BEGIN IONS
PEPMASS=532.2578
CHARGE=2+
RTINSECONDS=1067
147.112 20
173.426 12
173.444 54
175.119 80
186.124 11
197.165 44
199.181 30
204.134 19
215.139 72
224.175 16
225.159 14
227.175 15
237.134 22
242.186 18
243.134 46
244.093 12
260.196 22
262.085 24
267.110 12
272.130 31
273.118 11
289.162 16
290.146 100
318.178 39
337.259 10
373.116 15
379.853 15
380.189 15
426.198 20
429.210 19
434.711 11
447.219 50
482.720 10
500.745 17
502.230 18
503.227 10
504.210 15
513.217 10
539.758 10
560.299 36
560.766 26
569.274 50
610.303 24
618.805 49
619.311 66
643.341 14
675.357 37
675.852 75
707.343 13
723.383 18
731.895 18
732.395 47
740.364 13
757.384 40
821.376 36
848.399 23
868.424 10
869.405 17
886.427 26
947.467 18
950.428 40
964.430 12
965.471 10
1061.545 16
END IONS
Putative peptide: IENM[+15.9949]IENGK
Conf.: 0.99
Modified residues: oxidation on M4
Monoisotopic mass: 1062.5016 Da
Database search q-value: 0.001
Protein match: Glycosyltransferase (CD630_02400, Q18CX6)
Residues: 639-647
Observed mass: 1062.501 Da
Order not shown by the fragments: none
Ion assignments:
147.112 → y1
204.134 → y2
318.178 → y3
447.219 → y4
560.299 → y5
707.343 → y6
821.376 → y7
950.428 → y8
243.134 → b2
504.210 → b4
186.124 → y2-H2O
429.210 → y4-H2O
643.341 → y6-CH4SO
757.384 → y7-CH4SO
886.427 → y8-CH4SO
215.139 → a2

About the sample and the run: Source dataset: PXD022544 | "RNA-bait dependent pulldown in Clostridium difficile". Species sampled: Clostridioides difficile 630. RNA-binding proteins of Clostridium difficile strain 630 were captured from cell lysate with biotinylated bait RNAs on streptavidin beads and identified by mass spectrometry. Conditions of this sample: strain: 630; material: cell lysate; extract: RNA-bait pull-down eluate (streptavidin beads). The peptides result from digestion with trypsin. The spectra come from Orbitrap Fusion, and fragmentation was by HCD.